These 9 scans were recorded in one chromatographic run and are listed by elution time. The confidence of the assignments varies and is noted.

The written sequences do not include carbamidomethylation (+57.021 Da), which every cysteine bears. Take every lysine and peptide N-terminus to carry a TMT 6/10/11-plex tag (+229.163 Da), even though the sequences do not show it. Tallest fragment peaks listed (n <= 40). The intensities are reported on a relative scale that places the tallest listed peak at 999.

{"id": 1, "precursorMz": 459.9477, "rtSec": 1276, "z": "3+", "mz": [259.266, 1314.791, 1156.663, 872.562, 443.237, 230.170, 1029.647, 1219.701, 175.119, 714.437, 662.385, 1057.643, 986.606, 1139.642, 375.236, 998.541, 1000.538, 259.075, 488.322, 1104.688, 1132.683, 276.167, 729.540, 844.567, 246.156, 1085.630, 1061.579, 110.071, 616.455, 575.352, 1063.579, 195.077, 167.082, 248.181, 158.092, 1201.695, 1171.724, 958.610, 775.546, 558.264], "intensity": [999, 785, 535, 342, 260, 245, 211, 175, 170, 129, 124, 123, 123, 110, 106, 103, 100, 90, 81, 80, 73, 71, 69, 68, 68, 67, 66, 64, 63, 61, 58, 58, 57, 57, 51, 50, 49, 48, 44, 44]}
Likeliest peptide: GKLGTSEAR picked at isotope +1 (0.55); none of these (0.45)
Identified fragments: 230.17: whole tag, 175.12: y1, 729.54: a3, 246.16: y2, 616.46: a2, 158.09: y1-NH3

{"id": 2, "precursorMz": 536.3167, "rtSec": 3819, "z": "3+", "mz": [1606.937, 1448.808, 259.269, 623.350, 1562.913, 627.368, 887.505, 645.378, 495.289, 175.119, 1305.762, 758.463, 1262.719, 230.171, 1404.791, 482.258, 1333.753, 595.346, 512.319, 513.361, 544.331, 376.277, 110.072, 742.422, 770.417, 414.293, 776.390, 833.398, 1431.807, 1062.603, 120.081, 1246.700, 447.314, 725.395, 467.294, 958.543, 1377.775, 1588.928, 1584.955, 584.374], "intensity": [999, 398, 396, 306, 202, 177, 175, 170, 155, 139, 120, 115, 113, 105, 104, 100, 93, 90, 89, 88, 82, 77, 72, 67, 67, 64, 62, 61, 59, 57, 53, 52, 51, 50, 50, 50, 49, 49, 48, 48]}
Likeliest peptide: AIVVTTPEISAVR, carrying a sodium ion in place of a proton (+21.982 Da) at an undetermined site (0.40); none of these (0.60)
Identified fragments: 1606.94: prec, 175.12: y1, 1305.76: a11, 1262.72: b10, 230.17: whole tag, 1333.75: b11, 513.36: b3, 414.29: b2, 776.39: y7-NH3, 1062.60: b8

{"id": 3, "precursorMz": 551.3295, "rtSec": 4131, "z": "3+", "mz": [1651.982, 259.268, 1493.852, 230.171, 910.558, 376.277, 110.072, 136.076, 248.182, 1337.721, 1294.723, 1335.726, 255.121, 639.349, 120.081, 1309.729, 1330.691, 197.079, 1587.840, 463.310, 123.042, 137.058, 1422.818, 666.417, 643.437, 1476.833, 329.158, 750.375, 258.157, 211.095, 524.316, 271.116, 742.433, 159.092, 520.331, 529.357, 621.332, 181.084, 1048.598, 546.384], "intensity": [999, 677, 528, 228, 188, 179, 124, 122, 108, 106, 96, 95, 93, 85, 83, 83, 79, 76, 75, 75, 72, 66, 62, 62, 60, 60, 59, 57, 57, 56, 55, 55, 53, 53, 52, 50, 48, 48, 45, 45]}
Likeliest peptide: none found

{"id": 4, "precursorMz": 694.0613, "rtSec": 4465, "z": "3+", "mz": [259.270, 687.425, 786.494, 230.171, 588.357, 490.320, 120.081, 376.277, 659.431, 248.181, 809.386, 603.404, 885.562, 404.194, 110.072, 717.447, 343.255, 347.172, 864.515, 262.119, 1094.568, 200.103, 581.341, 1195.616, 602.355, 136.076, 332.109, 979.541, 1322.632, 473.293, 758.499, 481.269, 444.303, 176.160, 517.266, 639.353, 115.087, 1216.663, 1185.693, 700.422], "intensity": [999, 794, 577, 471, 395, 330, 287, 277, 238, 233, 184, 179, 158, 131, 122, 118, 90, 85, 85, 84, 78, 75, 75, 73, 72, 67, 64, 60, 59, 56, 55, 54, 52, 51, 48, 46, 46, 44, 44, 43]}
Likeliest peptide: LTSGVVVTN[Deamidated]DFNLNK (0.99)
Identified fragments: 687.43: b5, 786.49: b6, 230.17: whole tag, 588.36: b4, 490.32: y2, 120.08: Imm-F, 376.28: y1, 659.43: a5, 603.40: y3, 885.56: b7, 717.45: y4, 343.26: b1, 864.52: y5, 262.12: FN internal, 1094.57: y7, 1195.62: y8, 332.11: TN[Deamidated]D internal, 979.54: y6, 473.29: y2-NH3, 758.50: a6, 481.27: y6-H2O²⁺, 444.30: b2, 1216.66: b10, 700.42: y4-NH3

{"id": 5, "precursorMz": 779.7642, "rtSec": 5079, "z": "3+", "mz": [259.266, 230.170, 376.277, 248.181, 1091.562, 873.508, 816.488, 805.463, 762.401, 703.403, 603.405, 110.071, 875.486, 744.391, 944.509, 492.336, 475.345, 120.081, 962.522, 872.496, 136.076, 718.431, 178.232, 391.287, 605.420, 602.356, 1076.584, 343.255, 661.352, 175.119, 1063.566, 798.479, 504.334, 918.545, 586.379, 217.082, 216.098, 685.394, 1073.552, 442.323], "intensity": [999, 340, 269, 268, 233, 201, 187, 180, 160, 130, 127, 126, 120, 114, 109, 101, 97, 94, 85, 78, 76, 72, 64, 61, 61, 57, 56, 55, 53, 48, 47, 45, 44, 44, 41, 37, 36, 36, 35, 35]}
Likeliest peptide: WASSTLSEISQLSN[Deamidated]QVK (0.99)
Identified fragments: 230.17: whole tag, 376.28: y1, 1091.56: b8, 805.46: y5, 762.40: b5, 603.41: y3, 875.49: b6, 744.39: b5-H2O, 944.51: b7-H2O, 475.35: y2, 962.52: b7, 718.43: y4, 661.35: b4, 1063.57: a8, 918.55: y6, 586.38: y3-NH3, 1073.55: b8-H2O

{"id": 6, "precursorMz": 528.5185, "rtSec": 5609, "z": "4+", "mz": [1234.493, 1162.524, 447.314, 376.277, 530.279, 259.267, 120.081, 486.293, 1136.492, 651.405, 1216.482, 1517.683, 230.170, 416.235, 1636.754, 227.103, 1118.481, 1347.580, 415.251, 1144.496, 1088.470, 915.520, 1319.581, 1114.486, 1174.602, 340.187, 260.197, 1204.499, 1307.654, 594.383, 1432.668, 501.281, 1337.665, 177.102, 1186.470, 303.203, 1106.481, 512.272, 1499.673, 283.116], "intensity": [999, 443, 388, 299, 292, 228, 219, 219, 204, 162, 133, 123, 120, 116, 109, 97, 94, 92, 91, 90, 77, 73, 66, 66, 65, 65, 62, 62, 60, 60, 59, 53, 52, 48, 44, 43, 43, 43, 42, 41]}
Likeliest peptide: ADNPFYSGDLLGFAK + a calcium ion in place of two protons (+37.947 Da) (site open) (0.90)
Identified fragments: 1234.49: b9, 447.31: y2, 376.28: y1, 530.28: b3, 120.08: Imm-F, 651.41: y4, 1216.48: b9-H2O, 1517.68: b12, 230.17: whole tag, 416.24: b2, 1347.58: b10, 1319.58: a10, 1174.60: y9, 594.38: y3, 1337.67: y10, 512.27: b3-H2O, 1499.67: b12-H2O

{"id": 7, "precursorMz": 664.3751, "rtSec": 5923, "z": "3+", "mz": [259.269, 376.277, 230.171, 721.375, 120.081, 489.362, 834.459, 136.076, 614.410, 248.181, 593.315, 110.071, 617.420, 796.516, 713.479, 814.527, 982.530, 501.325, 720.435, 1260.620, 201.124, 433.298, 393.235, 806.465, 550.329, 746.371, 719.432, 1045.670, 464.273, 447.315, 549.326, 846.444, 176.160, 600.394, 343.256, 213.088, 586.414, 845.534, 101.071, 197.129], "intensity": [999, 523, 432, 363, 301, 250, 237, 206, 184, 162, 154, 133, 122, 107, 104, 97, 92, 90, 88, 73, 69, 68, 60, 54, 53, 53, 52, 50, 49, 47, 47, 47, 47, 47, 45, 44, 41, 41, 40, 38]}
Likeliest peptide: YAEQLFYDLQLK picked at isotope +2 (0.99)
Identified fragments: 376.28: y1, 230.17: whole tag, 721.38: b4, 120.08: Imm-F, 489.36: y2, 834.46: b5, 136.08: Imm-Y, 593.32: b3, 617.42: y3, 713.48: y4-NH3, 393.24: b1, 806.47: a5, 464.27: b2, 600.39: y3-NH3, 845.53: y5, 101.07: Imm-Q

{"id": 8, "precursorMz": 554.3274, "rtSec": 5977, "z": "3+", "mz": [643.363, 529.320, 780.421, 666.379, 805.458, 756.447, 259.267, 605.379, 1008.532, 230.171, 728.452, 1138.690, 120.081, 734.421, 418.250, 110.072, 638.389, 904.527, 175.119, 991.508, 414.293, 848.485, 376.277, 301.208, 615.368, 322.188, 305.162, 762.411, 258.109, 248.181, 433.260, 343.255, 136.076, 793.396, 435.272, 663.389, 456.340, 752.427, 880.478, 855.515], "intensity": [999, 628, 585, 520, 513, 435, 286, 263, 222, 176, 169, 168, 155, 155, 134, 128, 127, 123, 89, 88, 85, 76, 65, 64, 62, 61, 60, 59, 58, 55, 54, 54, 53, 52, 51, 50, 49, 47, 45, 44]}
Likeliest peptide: ALDNLVAEGLLFR picked at isotope +1 (0.99)
Identified fragments: 643.36: b4, 529.32: b3, 805.46: y7, 756.45: b5, 605.38: y5, 230.17: whole tag, 728.45: a5, 120.08: Imm-F, 734.42: y6, 418.25: y3-NH3, 904.53: y8, 175.12: y1, 414.29: b2, 301.21: b1, 615.37: a4, 322.19: y2, 305.16: y2-NH3, 258.11: AEG internal, 435.27: y3, 855.52: b6

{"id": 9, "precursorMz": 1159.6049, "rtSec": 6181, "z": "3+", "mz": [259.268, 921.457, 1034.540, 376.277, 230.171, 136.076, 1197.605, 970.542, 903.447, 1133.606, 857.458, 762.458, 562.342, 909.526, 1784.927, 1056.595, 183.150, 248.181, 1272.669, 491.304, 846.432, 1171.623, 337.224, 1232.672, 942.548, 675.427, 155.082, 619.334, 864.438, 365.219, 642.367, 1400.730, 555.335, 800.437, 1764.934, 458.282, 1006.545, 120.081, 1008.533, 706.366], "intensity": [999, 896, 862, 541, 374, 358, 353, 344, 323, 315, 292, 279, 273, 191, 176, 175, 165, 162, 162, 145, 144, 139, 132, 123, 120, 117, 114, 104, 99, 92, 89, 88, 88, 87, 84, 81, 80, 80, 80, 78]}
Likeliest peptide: M[Oxidation]ELSGTGIYVTTVNPGPIQTDFFSIADK picked at isotope +1 (0.60); M[Oxidation]ELSGTGIYVTTVN[Deamidated]PGPIQTDFFSIADK (0.35)
The extra dalton could be deamidation or an isotope peak.
Identified fragments (first sequence): 921.46: b7, 1034.54: b8, 376.28: y1, 230.17: whole tag, 136.08: Imm-Y, 1197.61: b9, 970.54: b8-CH4SO, 903.45: b7-H2O, 1133.61: b9-CH4SO, 857.46: b7-CH4SO, 762.46: y5, 562.34: y3, 909.53: y6, 1056.60: y7, 1272.67: y9, 491.30: y2, 846.43: b6-H2O, 1171.62: y8, 1232.67: b10-CH4SO, 675.43: y4, 155.08: PG internal, 619.33: b3, 864.44: b6, 365.22: PGPI internal, 642.37: b4-CH4SO, 1400.73: y10, 555.34: b3-CH4SO, 800.44: b6-CH4SO, 1764.93: y14, 1006.55: a8, 120.08: Imm-F, 706.37: b4

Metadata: Source species: Bacillus subtilis PY79. Experimental condition: strain: PY79; material: mature spores; extract: high pH reversed-phase peptide fraction; fraction: 5. Proteins were cut into peptides with trypsin. Note that the instrument was Orbitrap Fusion.